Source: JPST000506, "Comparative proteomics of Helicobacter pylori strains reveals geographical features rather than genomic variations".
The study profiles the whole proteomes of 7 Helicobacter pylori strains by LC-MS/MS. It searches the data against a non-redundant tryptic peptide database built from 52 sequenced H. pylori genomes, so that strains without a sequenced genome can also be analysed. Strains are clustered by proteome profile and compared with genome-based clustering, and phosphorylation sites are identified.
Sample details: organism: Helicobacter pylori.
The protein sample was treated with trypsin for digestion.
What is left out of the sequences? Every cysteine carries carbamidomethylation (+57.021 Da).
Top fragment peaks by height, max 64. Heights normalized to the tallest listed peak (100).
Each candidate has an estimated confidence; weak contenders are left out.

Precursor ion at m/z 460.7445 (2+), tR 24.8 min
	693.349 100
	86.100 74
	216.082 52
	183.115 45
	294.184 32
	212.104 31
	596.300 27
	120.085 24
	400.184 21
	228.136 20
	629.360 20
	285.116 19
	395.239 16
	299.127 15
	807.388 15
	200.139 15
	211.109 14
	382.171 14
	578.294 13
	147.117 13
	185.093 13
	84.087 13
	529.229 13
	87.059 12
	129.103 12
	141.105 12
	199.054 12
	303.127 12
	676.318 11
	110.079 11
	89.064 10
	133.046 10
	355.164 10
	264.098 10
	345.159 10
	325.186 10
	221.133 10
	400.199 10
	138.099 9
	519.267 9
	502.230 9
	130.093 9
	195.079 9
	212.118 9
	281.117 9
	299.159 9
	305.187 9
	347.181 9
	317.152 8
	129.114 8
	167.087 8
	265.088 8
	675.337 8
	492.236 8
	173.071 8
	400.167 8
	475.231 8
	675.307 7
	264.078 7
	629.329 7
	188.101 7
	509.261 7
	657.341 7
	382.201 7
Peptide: INPSNTFK (0.95)
Mods: none
Elemental formula: C41H65N11O13
Precursor mass error: -2.0 ppm
Explained intensity: 33%
Bonds covered: 4 of 7
Neutral mass: 919.474 Da
Stretches of unproven order: S4-T6, F7-K8
Marked peaks:
  129.103 y1-H2O
  200.139 a2
  211.109 b2-NH3
  228.136 b2
  285.116 int(SNT-H2O)
  294.184 y2
  303.127 int(SNT)
  325.186 b3
  347.181 y6++
  492.236 y4-NH3
  578.294 y5-H2O
  596.300 y5
  675.337 y6-H2O
  676.318 y6-NH3
  693.349 y6
  807.388 y7